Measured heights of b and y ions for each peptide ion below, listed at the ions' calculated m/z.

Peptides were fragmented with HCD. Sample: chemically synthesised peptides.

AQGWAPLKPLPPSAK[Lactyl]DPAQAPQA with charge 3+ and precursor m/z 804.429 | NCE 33
315.166:999 [y3]
200.103:270 [b2]
1062.609:185 [b10]
386.203:147 [y4]
218.114:127 [y2]
514.241:109 [b5]
257.124:96 [b3]
1729.927:65 [b16]
443.204:60 [b4]
949.512:40 [b18++]
949.523:40 [y18++]
949.525:40 [b9]
682.352:35 [y7]
724.378:34 [b7]
1614.900:28 [b15]
852.473:25 [b8]
1414.784:23 [b14]
1159.662:18 [b11]
1349.670:17 [y13]
1049.060:13 [b20++]
531.808:12 [b10++]
499.251:10 [y9++]

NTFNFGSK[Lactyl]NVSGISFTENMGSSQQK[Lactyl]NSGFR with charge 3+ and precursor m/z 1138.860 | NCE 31
1268.591:999 [b11]
1267.603:983 [y11]
580.284:745 [y5]
1123.549:640 [y9]
175.119:601 [y1]
780.400:550 [y6]
466.241:505 [y4]
908.458:464 [y7]
1210.581:380 [y10]
379.209:369 [y3]
1181.559:332 [b10]
322.187:316 [y2]
624.278:309 [b5]
1512.686:302 [y13]
216.098:272 [b2]
363.166:220 [b3]
1036.517:220 [y8]
477.209:190 [b4]
1438.696:183 [b13]
681.299:172 [b6]
591.283:167 [b10++]
1398.643:159 [y12]
663.310:143 [b12++]
699.825:98 [y12++]
1742.776:97 [y15]
1082.490:90 [b9]
821.368:89 [y14++]
634.305:81 [y11++]
768.331:56 [b7]
1526.707:52 [y27++]
1146.516:42 [b21++]
756.847:40 [y13++]
1889.845:32 [y16]
1641.729:31 [y14]
1475.170:27 [b26++]
1902.887:24 [b17]
1525.728:21 [b14]
634.799:15 [b11++]
1672.797:12 [b15]
1318.090:7 [b24++]

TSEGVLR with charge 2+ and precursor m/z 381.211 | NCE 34
175.119:999 [y1]
288.203:358 [y2]
387.271:288 [y3]
189.087:52 [b2]
444.293:13 [y4]

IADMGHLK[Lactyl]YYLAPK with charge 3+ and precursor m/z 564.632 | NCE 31
244.166:999 [y2]
754.384:334 [y12++]
185.128:266 [b2]
789.903:237 [y13++]
315.203:230 [y3]
696.871:179 [y11++]
147.113:131 [y1]
1264.603:128 [b10]
1067.614:107 [y8]
602.840:98 [y9++]
954.529:90 [y7]
631.351:70 [y10++]
625.276:64 [b6]
591.350:63 [y5]
300.155:63 [b3]
428.287:53 [y4]
1204.672:18 [y9]
632.805:15 [b10++]
469.742:15 [b8++]
313.142:13 [b6++]
1261.694:11 [y10]
1101.540:8 [b9]
477.768:7 [y7++]
431.196:7 [b4]
534.310:6 [y8++]
551.273:2 [b9++]
938.476:1 [b8]
1448.724:1 [b12]
738.360:1 [b7]

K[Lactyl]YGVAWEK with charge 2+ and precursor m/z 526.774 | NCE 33
689.362:999 [y6]
852.425:488 [y7]
533.272:300 [y4]
462.235:265 [y3]
147.113:260 [y1]
421.208:216 [b3]
276.155:193 [y2]
364.187:121 [b2]
632.340:76 [y5]
591.314:44 [b5]
520.277:33 [b4]
777.393:18 [b6]
906.436:14 [b7]

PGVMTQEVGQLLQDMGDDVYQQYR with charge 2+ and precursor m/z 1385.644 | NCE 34
254.150:999 [b3]
856.431:606 [y6]
1274.547:529 [y10]
175.119:525 [y1]
971.458:521 [y7]
155.081:457 [b2]
743.339:441 [b7]
1389.574:316 [y11]
757.363:305 [y5]
385.190:287 [b4]
842.408:275 [b8]
1928.881:267 [y16]
338.182:253 [y2]
1143.506:240 [y9]
594.299:238 [y4]
1630.717:225 [y13]
466.241:196 [y3]
1517.633:170 [y12]
486.238:150 [b5]
614.297:144 [b6]
1027.488:143 [b10]
1743.801:94 [y14]

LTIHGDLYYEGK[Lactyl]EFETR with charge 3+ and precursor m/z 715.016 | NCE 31
681.320:999 [y5]
938.458:708 [y7]
750.414:654 [b7]
552.278:647 [y4]
175.119:512 [y1]
913.478:487 [b8]
1067.500:437 [y8]
276.167:356 [y2]
405.209:355 [y3]
1076.541:305 [b9]
441.222:288 [y6++]
637.330:248 [b6]
1205.584:240 [b10]
881.436:146 [y6]
215.139:123 [b2]
522.303:75 [b5]
1230.564:72 [y9]
465.282:51 [b4]
1262.605:7 [b11]

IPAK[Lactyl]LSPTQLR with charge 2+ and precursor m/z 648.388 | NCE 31
591.846:999 [y10++]
701.394:704 [y6]
814.478:680 [y7]
614.362:435 [y5]
175.119:413 [y1]
482.297:343 [b4]
1014.594:261 [y8]
1085.631:254 [y9]
211.144:193 [b2]
1182.684:120 [y10]
282.181:110 [b3]
595.381:97 [b5]
288.203:48 [y2]
543.319:47 [y9++]
507.801:43 [y8++]
682.413:31 [b6]
1008.572:10 [b9]
351.201:4 [y6++]
517.309:3 [y4]

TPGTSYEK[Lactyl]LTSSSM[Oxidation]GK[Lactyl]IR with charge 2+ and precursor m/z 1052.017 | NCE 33
1054.520:999 [y9]
175.119:828 [y1]
1167.604:637 [y10]
1367.720:436 [y11]
953.472:414 [y8]
199.108:323 [b2]
256.129:309 [b3]
357.177:305 [b4]
288.203:257 [y2]
444.209:233 [b5]
1746.858:222 [y14]

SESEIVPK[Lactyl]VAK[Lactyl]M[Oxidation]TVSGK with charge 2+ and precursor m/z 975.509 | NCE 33
1305.708:999 [y11]
217.082:524 [b2]
433.157:402 [b4]
147.113:349 [y1]
909.471:167 [y8]
204.134:166 [y2]
653.358:155 [y11++]
1008.539:136 [y9]
291.166:113 [y3]
546.241:112 [b5]
638.318:105 [y6]
304.114:101 [b3]